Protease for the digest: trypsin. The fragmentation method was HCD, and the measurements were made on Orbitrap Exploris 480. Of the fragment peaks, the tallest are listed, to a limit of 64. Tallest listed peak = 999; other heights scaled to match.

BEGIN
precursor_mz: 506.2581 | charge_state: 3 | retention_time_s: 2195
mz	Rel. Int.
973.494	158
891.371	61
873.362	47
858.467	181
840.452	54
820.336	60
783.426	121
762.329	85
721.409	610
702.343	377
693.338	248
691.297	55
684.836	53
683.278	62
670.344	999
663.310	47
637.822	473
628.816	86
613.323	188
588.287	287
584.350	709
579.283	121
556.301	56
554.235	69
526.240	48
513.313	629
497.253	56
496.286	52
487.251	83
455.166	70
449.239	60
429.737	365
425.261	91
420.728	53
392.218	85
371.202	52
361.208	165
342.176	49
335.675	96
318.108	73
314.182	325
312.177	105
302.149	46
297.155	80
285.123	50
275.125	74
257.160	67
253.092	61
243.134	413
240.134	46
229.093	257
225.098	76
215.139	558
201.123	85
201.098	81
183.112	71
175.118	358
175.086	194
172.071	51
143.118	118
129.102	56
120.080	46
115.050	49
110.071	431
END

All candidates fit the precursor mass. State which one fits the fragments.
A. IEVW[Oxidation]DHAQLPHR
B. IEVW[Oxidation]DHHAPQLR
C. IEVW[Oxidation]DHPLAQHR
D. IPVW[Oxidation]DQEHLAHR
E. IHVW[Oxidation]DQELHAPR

(B)

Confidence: probable, 90%
Annotation: y1 (175.118) | y4 (513.313) | y4^2 (257.160) | y5 (584.350) | y6 (721.409) | y6^2 (361.208) | y7 (858.467) | y7^2 (429.737) | y8 (973.494) | y8^2 (487.251) | y9^2 (588.287) | y10^2 (637.822) | y11^2 (702.343) | b2 (243.134) | y4-NH3 (496.286) | y9-H2O^2 (579.283) | y10-H2O^2 (628.816) | y11-H2O^2 (693.338) | b11-NH3^2 (663.310) | a2 (215.139) | internal DH-CO (225.098) | internal DH (253.092) | internal HH (275.125) | internal APQ (297.155) | internal VW[Oxidation] (302.149) | internal W[Oxidation]D (318.108) | internal W[Oxidation]DH (455.166) | internal VW[Oxidation]DH (554.235) | immonium H (110.071)